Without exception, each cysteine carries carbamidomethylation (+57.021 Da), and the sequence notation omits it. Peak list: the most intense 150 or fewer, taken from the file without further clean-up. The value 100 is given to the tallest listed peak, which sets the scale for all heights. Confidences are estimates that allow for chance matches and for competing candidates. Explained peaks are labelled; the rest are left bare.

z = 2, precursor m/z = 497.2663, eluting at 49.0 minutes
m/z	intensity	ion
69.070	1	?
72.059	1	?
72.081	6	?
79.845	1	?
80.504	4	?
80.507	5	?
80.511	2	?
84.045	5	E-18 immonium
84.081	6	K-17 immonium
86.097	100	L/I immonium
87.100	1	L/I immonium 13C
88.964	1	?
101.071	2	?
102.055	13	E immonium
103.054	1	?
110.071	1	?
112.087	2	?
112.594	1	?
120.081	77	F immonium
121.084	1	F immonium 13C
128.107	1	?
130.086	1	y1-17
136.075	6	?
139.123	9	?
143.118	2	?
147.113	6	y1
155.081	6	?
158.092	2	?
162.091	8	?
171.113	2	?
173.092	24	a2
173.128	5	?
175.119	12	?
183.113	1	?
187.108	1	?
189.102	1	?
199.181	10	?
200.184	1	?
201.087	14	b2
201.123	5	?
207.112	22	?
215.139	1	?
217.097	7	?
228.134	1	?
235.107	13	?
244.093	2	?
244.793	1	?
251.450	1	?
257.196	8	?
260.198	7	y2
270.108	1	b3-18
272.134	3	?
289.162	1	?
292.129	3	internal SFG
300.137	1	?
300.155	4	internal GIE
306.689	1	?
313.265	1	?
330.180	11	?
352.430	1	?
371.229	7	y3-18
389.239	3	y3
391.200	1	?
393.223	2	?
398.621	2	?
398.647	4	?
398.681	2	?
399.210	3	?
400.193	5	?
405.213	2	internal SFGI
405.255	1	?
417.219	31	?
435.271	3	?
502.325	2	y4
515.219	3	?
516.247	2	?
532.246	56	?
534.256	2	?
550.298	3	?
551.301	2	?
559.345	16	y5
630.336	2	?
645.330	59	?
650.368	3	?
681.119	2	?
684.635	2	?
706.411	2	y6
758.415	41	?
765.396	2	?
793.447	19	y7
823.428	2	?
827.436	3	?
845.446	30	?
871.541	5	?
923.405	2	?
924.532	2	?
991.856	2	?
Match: AESFGIELK, 99%
Molecular formula: C45H72N10O15; Calculated mass: 992.5179 Da; Intensity explained: 41%; Cleavages seen: 7 of 8; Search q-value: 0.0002; Protein match: Putative cop-coated vesicle membrane protein P24 (Emp24/gp25l family) (G4V867); Position in protein: 150-158; Organism: Schistosoma mansoni; Stretches of unproven order: A1-E2

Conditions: Species sampled: Schistosoma mansoni. Sample conditions: material: esophageal fragment of adult worm; time: adult, 45 days after mouse infection. The proteins had been digested by trypsin. Measurements were performed with Q Exactive HF as the instrument.